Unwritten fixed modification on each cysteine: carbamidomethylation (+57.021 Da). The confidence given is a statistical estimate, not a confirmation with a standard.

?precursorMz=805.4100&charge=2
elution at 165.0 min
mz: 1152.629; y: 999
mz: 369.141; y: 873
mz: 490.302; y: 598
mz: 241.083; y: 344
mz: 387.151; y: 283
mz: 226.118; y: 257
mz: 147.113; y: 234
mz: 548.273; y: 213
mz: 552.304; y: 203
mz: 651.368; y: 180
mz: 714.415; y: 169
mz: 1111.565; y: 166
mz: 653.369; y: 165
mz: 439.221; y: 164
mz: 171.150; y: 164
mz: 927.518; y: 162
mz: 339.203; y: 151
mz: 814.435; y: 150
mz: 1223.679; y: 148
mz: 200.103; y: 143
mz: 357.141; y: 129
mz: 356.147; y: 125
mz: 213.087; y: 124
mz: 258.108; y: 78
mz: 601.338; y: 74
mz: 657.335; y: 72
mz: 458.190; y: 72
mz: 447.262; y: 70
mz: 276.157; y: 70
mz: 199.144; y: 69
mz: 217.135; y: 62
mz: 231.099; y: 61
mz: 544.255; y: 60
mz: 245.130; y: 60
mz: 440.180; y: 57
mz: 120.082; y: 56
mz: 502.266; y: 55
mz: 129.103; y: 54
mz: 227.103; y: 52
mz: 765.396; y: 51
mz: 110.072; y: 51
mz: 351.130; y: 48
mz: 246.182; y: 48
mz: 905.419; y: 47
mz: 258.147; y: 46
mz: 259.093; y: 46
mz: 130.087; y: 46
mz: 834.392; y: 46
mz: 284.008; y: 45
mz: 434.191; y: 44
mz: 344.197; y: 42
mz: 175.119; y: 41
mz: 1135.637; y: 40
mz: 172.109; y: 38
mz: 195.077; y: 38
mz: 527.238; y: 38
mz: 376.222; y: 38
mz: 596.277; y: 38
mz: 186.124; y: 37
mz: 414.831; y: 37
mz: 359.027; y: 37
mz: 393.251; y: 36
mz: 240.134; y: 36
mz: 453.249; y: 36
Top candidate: EEQAPQLYVLYEK (0.99)
Modifications: none
Elemental formula: C74H112N16O24
Calculated monoisotopic mass: 1608.8035 Da
Share of listed intensity explained: 63%
Bond coverage: 10 of 12
Protein match: Sialidase-1 (NEU1, Q99519)
Protein's organism: Homo sapiens
Precursor neutral mass: 1608.805 Da
Fragment ions: 147.113 is y1, 276.157 is y2, 439.221 is y3, 552.304 is y4, 651.368 is y5, 814.435 is y6, 927.518 is y7, 1152.629 is y9, 1223.679 is y10, 259.093 is b2, 387.151 is b3, 458.190 is b4, 129.103 is y1-H2O, 130.087 is y1-NH3, 258.147 is y2-H2O, 241.083 is b2-H2O, 369.141 is b3-H2O, 440.180 is b4-H2O, 231.099 is a2, 172.109 is int QA-CO, 200.103 is int QA, 226.118 is int PQ, 258.108 is int EQ, 339.203 is int PQL, 376.222 is int LYV, 502.266 is int PQLY, 601.338 is int PQLYV, 714.415 is int PQLYVL

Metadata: The sample was prepared from Homo sapiens. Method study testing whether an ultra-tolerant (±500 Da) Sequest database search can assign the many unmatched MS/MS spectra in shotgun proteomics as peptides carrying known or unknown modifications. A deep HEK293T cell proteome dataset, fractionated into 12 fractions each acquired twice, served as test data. Sample conditions: strain: HEK293T; material: cells; method: Q Exactive, data-dependent MS/MS. Precursors were fragmented using HCD.